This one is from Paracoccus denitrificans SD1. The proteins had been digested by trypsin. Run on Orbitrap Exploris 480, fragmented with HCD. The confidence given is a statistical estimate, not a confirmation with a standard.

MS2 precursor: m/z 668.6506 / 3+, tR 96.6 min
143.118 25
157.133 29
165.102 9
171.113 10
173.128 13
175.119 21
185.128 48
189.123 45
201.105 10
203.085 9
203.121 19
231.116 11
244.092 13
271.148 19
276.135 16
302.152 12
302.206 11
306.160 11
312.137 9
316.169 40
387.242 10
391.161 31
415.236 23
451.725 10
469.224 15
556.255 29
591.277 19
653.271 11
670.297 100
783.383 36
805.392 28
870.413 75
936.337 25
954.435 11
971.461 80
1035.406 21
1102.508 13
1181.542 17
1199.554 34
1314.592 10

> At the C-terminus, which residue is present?
Arginine, symbol R.

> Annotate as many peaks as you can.
175.119 y1 +R
306.160 y2 +M
469.224 y3 +Y
556.255 y4 +S
670.297 y5 +N
783.383 y6 +L
870.413 y7 +S
971.461 y8 +T
1102.508 y9 +M
1199.554 y10 +P
1314.592 y11 +D
185.128 b2 +IA
316.169 b3 +M
415.236 b4 +V
805.392 b7 +FQD
653.271 y5-NH3
954.435 y8-NH3
1181.542 y10-H2O
591.277 y10-H2O(2+)
157.133 a2
387.242 a4
203.085 internal-AM
203.121 internal-MV-CO
231.116 internal-MV
244.092 internal-QD
276.135 internal-FQ
302.152 internal-AMV
391.161 internal-FQD

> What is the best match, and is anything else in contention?
IAMVFQDPMTSLNSYMR (prob. 99%)